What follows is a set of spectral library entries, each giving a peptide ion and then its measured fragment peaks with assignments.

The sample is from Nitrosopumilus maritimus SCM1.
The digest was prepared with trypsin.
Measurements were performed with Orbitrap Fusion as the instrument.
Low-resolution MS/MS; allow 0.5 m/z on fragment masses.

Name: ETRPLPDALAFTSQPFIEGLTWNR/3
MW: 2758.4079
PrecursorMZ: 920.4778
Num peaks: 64
175.1 11 y1
243.1 15
245.1 9
302.2 9
343.2 11
475.3 12 y3
497.3 22 b9++
532.8 13 b10++
533.3 10
576.3 12 y4
603.4 10
610.3 10
616.9 16 y10++
617.4 14
617.9 9
656.9 15 b12++
657.4 16
691.4 9 b13-H2O++
732.4 8
733.4 8
746.5 18 y6
747.4 16
803.5 24
852.8 11
865.4 11
875.5 24 y7
876.5 14 y7 isotope
880.5 21 b8
884.5 9
912.5 9
915.8 14
924.4 9
950.5 9
951.5 10
986.6 10
988.5 18 y8
989.5 9 y8 isotope
993.6 17 b9
994.5 11 b9 isotope
1037.6 20
1038.5 14
1064.6 42 b10
1065.6 19 b10 isotope
1076.5 9
1099.6 14
1100.5 10
1107.6 8
1193.6 13 b11-H2O
1194.6 9
1211.7 16 b11
1212.6 26
1213.7 20
1214.7 9
1232.7 100 y10
1233.7 77 y10 isotope
1234.7 33
1311.7 8
1312.7 17 b12
1313.8 12 b12 isotope
1447.8 10 y12
1448.8 13
1527.8 16 b14
1528.8 21
1529.8 9
Conf.: 0.99

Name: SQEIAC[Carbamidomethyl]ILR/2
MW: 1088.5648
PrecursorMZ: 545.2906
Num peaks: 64
105.1 26
110.1 8
120.1 11
129.1 5
136.1 8
147.1 5
171.1 5
175.1 15 y1
181.1 18
188.1 4 a2
193.1 4
197.1 4
198.1 5 b2-H2O
199.1 14 b2-NH3
216.1 57 b2
217.1 6
223.1 29
224.1 8
235.2 11
236.2 7
244.2 10
249.2 10
251.1 4
257.2 5
258.2 4
277.2 11
285.2 4
288.3 8 y2
328.1 13 b3-NH3
345.2 39 b3
346.2 6
401.4 7 y3
402.3 4
448.3 5
458.3 4 b4
492.8 10 y8-H2O++
493.3 5
535.4 4
561.4 25 y4
562.4 7 y4 isotope
577.4 5
602.4 8
622.4 5
632.4 70 y5
633.4 24 y5 isotope
708.4 7
709.5 11
711.4 4
715.5 8
735.3 4
745.5 58 y6
746.5 25 y6 isotope
804.4 4
814.5 12
826.5 7
837.5 9
838.5 21
839.5 6
856.5 6 y7-H2O
857.5 5
874.6 100 y7
875.6 50 y7 isotope
985.5 10 y8-NH3
986.6 5 y8-NH3 isotope
Conf.: 0.99

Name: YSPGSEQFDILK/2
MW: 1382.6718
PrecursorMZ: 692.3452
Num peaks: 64
120.0 10 imm(F)
129.1 11 y1-H2O
130.1 8
133.0 8
136.1 13
147.1 13 y1
159.0 5
173.2 39
175.1 6
178.1 6
179.1 18
191.1 5
201.1 33
223.1 13 a2
250.1 8
251.1 12 b2
260.2 6 y2
276.1 6
296.2 6
314.2 7
371.1 5
373.2 7 y3
383.2 11
401.3 6
489.4 6
525.4 5
558.3 13 y10-H2O++
558.9 5
567.3 100 y10++
567.8 83
592.9 5
594.4 6
596.4 5
610.9 8 y11++
611.3 5
626.4 5
635.4 8 y5
648.4 6
655.4 5
675.0 7
683.9 5
685.4 43
761.4 9
763.5 7 y6
800.4 17
842.3 5
871.5 33
874.4 9 y7-H2O
892.5 6 y7
893.5 12
979.5 13 y8
980.5 5 y8 isotope
984.6 21
987.5 5
994.5 10
1002.4 5
1036.5 18 y9
1037.6 14 y9 isotope
1071.7 37
1095.6 5
1133.6 21 y10
1134.6 14 y10 isotope
1166.7 6
1184.7 28
Conf.: 0.99

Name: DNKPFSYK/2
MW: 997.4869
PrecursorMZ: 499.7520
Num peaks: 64
101.2 5
129.1 100 y1-H2O
130.1 16
136.1 6 imm(Y)
141.1 7
147.1 17 y1
159.1 10
185.1 10
187.2 8
197.2 11
209.1 4
213.1 13 b2-NH3
224.2 4
225.2 9
226.2 13
230.1 5 b2
242.2 7
245.2 4
272.3 10
310.3 8 y2
312.2 4
313.3 4
323.2 15
324.3 6
332.2 6
341.3 11 b3-NH3
373.3 9
397.3 11 y3
398.2 4
400.3 4
406.7 38
407.3 23
430.3 14
442.3 14 y7++
442.8 9
454.4 4
482.3 5
490.9 18 p-H2O++
491.3 20
491.8 11
527.3 4 y4-NH3
544.3 21 y4
545.3 6 y4 isotope
600.4 10
623.4 5 y5-H2O
625.5 4
641.4 69 y5
642.4 28 y5 isotope
657.4 25
658.4 8
715.4 13
716.4 5
756.5 67
757.5 23
758.5 7
769.5 8 y6
770.4 6
812.5 17
813.5 10
851.5 6
852.5 6 b7
869.6 44
870.5 22
871.5 6
Conf.: 0.99

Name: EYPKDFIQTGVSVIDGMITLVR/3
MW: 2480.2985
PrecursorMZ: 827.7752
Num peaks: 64
159.1 17
175.1 13 y1
185.1 13
187.2 18
199.1 13
201.2 13
226.1 17
229.1 12
244.1 13
265.1 26 a2
275.1 13 b2-H2O
293.2 13 b2
341.2 14
387.3 12 y3
424.2 18
488.3 23 y4
489.3 13
502.4 14
527.3 13
581.3 20
601.4 39 y5
632.3 12
674.4 22 b12-H2O++
675.1 12
704.4 12
705.4 15
729.4 24
732.5 17 y6
734.3 18
741.4 18
743.4 49
762.9 12
771.9 24
789.5 70 y7
790.4 23 y7 isotope
818.4 12
819.4 16
830.5 12
876.4 13 b7-NH3
887.5 13 y8-NH3
893.6 19 b7
894.4 12 b7 isotope
904.5 96 y8
905.5 48 y8 isotope
986.5 17
1000.5 21
1003.6 14 b8-H2O
1017.6 100 y9
1017.9 17
1018.5 61
1021.5 12 b8
1033.5 19
1037.5 12
1044.5 12
1055.6 19
1061.6 14
1101.6 46
1104.6 12 b20++ or b9-H2O
1116.7 22 y10
1155.6 25
1203.7 60 y11
1204.7 22 y11 isotope
1287.6 43
1388.7 14
Conf.: 0.99